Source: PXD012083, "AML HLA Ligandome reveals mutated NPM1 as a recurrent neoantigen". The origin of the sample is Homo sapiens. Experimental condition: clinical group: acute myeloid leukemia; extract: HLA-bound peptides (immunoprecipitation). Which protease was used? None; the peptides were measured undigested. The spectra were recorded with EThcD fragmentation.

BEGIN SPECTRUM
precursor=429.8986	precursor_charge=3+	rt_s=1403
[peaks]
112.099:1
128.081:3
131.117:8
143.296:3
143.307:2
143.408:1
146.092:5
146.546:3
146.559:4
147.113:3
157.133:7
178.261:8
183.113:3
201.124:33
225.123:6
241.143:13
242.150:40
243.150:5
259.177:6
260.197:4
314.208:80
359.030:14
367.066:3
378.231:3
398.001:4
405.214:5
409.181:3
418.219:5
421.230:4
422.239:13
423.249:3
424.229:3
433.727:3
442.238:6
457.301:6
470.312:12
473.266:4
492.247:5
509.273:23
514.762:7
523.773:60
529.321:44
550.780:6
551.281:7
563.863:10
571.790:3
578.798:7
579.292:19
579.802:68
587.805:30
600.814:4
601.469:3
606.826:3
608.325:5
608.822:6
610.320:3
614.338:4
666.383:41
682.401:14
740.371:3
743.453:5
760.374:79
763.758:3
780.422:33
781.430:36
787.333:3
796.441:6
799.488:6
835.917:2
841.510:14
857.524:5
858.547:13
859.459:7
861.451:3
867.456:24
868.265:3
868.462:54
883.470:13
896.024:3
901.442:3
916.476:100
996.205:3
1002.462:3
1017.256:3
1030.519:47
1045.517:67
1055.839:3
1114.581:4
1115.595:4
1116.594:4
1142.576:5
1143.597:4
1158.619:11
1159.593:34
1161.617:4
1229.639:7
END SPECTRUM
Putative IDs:
1. IQYSNHRELK (prob. 0.99)
Modified residues: none
Molecular formula: C56H90N18O17
Explained intensity: 69%
Cleavages seen: 9 of 9
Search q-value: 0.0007
From protein: Polypyrimidine tract-binding protein 3 (PTBP3, O95758)
Position in protein: 128-137
Neutral mass: 1286.674 Da
Residues the ladder does not order: none
Annotation: 131.117 -> c1+; 147.113 -> y1+; 225.123 -> b2-NH3+; 242.150 -> b2+; 259.177 -> c2+; 260.197 -> y2+; 405.214 -> b3+; 421.230 -> c3-H+; 422.239 -> c3+; 424.229 -> prec-NH3+++; 433.727 -> y7-NH3++; 442.238 -> y7++; 492.247 -> b4+; 509.273 -> c4+; 514.762 -> y8-H2O++; 523.773 -> y8++; 529.321 -> z4+; 578.798 -> y9-H2O++; 579.292 -> y9-NH3++; 579.802 -> c9++; 587.805 -> y9++; 666.383 -> z5+; 682.401 -> y5+; 760.374 -> c6+; 780.422 -> z6+; 781.430 -> z6+H+; 796.441 -> y6+; 867.456 -> z7+; 868.462 -> z7+H+; 883.470 -> y7+; 916.476 -> c7+; 1030.519 -> z8+; 1045.517 -> c8+; 1159.593 -> z9+H+